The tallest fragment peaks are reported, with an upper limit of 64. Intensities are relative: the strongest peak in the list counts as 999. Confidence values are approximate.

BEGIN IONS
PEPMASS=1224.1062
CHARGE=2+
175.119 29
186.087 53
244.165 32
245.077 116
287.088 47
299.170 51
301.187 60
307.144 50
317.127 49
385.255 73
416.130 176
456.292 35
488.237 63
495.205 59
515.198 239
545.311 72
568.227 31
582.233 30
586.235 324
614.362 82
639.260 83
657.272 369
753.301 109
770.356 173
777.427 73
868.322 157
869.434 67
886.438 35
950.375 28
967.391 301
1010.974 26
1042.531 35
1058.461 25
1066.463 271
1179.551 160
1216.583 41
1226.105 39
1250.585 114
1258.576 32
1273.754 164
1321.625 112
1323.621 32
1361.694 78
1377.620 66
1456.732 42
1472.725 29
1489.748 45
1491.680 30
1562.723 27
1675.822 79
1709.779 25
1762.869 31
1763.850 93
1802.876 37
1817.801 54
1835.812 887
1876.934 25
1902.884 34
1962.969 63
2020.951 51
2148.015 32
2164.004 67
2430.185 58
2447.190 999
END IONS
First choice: GQIWSLSGEQGNNWLYGTAPIR
Conf.: good, 90%
Modifications: none
Chemical formula: C110H163N31O33
Calculated mass: 2446.2030 Da
Precursor mass error: -2.1 ppm
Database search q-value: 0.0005
Protein's organism: Nematostella vectensis
Observed mass: 2446.198 Da
Stretches of unproven order: G1-Q2, S5-L6, G8-E9, G11-L15, G17-T18, P20-I21
Annotated peaks: y1 175.12, b2 186.09, b3 299.17, y3 385.26, y4 456.29, y6 614.36, y7 777.43, y12 1361.69, y13-NH3 1472.73, y13 1489.75, y15 1675.82, y16 1762.87, y18 1962.97

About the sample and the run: The sample under study is from Nematostella vectensis. Proteins were cut into peptides with trypsin. Run on Q Exactive. Charge deconvolution was applied to those fragments whose charge was readable.